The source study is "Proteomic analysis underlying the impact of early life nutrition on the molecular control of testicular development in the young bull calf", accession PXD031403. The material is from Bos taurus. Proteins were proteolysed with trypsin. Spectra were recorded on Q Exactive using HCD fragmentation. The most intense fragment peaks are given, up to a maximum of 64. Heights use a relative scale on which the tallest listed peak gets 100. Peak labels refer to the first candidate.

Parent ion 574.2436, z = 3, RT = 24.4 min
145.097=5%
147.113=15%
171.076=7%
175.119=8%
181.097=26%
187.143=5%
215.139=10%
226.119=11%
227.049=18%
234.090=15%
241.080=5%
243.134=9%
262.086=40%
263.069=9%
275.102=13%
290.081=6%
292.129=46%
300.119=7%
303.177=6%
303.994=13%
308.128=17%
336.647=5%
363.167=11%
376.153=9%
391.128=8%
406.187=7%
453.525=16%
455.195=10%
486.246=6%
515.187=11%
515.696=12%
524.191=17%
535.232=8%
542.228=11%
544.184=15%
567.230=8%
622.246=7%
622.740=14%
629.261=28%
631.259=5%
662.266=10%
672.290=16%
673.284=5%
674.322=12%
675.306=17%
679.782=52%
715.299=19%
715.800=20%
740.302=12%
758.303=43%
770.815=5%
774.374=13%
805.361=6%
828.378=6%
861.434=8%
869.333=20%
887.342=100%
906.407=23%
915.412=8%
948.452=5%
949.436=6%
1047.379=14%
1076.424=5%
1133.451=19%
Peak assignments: no ion series assigned
Possible sequences: not identified